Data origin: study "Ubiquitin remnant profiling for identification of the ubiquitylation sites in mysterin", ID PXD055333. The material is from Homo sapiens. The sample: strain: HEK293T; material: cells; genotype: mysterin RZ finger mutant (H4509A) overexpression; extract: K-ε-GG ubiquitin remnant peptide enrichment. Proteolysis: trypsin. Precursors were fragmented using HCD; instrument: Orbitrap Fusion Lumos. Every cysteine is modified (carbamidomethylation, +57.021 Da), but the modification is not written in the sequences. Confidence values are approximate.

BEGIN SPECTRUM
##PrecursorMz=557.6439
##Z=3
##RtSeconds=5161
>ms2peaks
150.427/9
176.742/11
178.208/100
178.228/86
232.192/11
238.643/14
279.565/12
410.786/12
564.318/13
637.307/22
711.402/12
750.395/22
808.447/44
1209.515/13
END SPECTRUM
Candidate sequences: {"HEAWLLLPFFK[+114.0429]R": "probable"}
Modified residues: a diglycine remnant of ubiquitin on K11
Elemental formula: C82H119N21O17
Cleavages seen: 5 of 11
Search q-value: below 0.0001
Measured neutral mass: 1669.910 Da
Order not fixed by the main ion series: H1-L5, F10-R12
Marked peaks: 564.318 is y3 +FK[+114.0429]R; 711.402 is y4 +F; 808.447 is y5 +P; 637.307 is b5; 750.395 is b6 +L